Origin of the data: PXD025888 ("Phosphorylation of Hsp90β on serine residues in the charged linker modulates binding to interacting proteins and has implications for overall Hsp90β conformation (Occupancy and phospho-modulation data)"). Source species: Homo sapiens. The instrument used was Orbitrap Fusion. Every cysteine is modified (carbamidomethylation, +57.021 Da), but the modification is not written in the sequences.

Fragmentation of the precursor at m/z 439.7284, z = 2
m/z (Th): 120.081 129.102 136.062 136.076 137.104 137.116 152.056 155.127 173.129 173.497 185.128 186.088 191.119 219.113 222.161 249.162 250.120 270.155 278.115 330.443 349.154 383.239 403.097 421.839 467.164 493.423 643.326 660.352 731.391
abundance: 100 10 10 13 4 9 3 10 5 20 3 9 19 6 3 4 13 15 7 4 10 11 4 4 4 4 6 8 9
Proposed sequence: FANYIDK[+8.0142]
Certainty: 99%
Mods: a heavy SILAC label on K7
Chemical formula: C35[13C]6H59N7[15N]2O12
Theoretical neutral mass: 877.4425 Da
Matched intensity: 75%
Organism: Homo sapiens
Precursor neutral mass: 877.442 Da
Marked peaks: imm(F) at 120.081, imm(Y) at 136.076, y1-H2O at 137.116, y1 at 155.127, int(AN) at 186.088, a2 at 191.119, b2 at 219.113, int(NY-CO) at 250.120, y2 at 270.155, int(NY) at 278.115, int(ANY) at 349.154, y3 at 383.239, y5-NH3 at 643.326, y5 at 660.352, y6 at 731.391